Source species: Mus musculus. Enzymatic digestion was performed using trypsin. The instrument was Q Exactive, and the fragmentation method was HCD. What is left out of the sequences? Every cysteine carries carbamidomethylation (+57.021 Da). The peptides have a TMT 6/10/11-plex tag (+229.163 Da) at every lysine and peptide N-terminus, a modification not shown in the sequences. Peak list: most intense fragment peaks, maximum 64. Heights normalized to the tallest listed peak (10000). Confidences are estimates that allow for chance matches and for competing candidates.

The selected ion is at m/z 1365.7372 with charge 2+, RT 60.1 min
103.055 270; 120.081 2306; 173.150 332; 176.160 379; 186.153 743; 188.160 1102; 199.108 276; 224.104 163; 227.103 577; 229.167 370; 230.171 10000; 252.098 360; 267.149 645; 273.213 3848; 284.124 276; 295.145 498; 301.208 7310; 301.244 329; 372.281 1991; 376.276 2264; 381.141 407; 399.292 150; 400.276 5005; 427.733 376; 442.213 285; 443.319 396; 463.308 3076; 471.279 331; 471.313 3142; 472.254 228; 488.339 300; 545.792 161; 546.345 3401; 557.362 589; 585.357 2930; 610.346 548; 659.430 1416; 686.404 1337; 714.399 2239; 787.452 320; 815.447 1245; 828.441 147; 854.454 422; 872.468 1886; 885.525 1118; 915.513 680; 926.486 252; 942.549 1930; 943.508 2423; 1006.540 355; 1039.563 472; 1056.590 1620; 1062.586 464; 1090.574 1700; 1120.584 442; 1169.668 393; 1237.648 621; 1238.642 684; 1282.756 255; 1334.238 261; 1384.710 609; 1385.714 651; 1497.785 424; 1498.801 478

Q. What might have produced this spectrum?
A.
1. AVANETGAFFFLINGPEIM(ox)SK: secure

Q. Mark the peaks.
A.
376.276	y1
463.308	y2
610.346	y3
1006.540	y7
1120.584	y8
301.208	b1
400.276	b2
471.313	b3
585.357	b4
714.399	b5
815.447	b6
872.468	b7
943.508	b8
1090.574	b9
1237.648	b10
1384.710	b11
1497.785	b12
546.345	y3-CH4SO
659.430	y4-CH4SO
885.525	y6-CH4SO
942.549	y7-CH4SO
1056.590	y8-CH4SO
1169.668	y9-CH4SO
1282.756	y10-CH4SO
854.454	b7-H2O
926.486	b8-NH3
273.213	a1
372.281	a2
443.319	a3
557.362	a4
686.404	a5
787.452	a6
915.513	a8
1062.586	a9
199.108	PE-CO internal
227.103	PE internal
267.149	FF-CO internal
284.124	GPE internal
295.145	FF internal
442.213	FFF internal
120.081	immonium F
230.171	intact tag
1238.642	b10 isotope
1385.714	b11 isotope
1498.801	b12 isotope

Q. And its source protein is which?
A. Transitional endoplasmic reticulum ATPase (Vcp, Q01853), residues 257 to 277.

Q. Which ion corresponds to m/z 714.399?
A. m/z 714.399 is labelled b5, which refers to the first 5 residues (AVANE), charge 1+.

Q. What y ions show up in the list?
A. y1, y2, y3, y7 and y8.

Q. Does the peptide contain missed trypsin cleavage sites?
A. No, none.